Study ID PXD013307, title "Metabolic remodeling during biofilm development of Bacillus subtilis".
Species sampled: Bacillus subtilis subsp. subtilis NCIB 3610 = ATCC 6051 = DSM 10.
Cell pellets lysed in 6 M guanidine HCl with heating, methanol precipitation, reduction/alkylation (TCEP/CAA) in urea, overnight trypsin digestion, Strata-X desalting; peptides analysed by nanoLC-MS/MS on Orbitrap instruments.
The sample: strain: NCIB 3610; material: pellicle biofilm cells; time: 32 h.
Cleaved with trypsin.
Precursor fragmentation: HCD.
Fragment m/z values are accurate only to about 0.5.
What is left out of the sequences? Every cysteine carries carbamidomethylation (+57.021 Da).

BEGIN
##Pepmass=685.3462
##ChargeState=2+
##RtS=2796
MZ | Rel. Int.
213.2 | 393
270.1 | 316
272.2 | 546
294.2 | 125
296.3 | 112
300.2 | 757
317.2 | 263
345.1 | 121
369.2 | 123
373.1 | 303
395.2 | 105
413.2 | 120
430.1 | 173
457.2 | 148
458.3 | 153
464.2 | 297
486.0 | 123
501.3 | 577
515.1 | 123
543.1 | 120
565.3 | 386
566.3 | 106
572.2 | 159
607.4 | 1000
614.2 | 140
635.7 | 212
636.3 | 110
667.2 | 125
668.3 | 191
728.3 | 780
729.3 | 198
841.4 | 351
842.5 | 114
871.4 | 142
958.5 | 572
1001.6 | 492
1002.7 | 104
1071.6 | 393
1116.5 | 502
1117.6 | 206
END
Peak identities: 317.2 y3 +GLK; 464.2 y4 +F; 565.3 y5 +T; 728.3 y6 +Y; 841.4 y7 +I; 1001.6 y8 +C; 501.3 y8^2+; 1116.5 y9 +D; 607.4 y10^2+ +P; 635.7 y11^2+ +G; 369.2 b4; 614.2 a6; 566.3 y5 13C; 729.3 y6 13C; 842.5 y7 13C; 1002.7 y8 13C; 1117.6 y9 13C
Candidate: VGPDCIYTFGLK, 99%
Mods: only the fixed ones
Chemical formula: C63H96N14O18S
Calculated monoisotopic mass: 1368.6748 Da
Error: +2.2 ppm
Backbone bonds with an ion: 9 of 11
Protein match: Glycogen phosphorylase (glgP, P39123)
Taxon: Bacillus subtilis
Precursor neutral mass: 1368.678 Da
Order not shown by the fragments: G10-K12